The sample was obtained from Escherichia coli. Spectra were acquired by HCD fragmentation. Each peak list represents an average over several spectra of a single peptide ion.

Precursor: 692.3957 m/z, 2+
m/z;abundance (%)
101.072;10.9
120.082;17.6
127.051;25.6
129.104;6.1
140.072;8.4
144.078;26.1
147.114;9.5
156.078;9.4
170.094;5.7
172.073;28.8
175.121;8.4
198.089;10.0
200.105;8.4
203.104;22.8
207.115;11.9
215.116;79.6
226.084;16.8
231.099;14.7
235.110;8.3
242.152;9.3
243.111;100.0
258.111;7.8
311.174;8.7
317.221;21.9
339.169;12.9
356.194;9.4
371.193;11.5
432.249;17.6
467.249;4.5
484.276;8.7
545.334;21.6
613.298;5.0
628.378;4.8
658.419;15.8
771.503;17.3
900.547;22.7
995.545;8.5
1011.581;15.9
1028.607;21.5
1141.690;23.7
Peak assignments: y1 = 147.114; y3 = 317.221; y4 = 432.249; y5 = 545.334; y6 = 658.419; y7 = 771.503; y8 = 900.547; y9 = 1028.607; y10 = 1141.690; b1 = 172.073; b2 = 243.111; b3 = 356.194; b5 = 613.298; y1-H2O = 129.104; y9-NH3 = 1011.581; b2-NH3 = 226.084; b3-NH3 = 339.169; a1 = 144.078; a2 = 215.116; int LQ = 242.152; int QE = 258.111; int LQE = 371.193; int LQEL = 484.276; imm Q = 101.072
Interpretation: [Carbamidomethyl]-NALQELIIDGIK, probability 99%
Mods: carbamidomethylation on the N-terminus
Molecular formula: C61H106N16O20
Theoretical neutral mass: 1382.7769 Da
Organism: Escherichia coli
Order taken from the database: G10-I11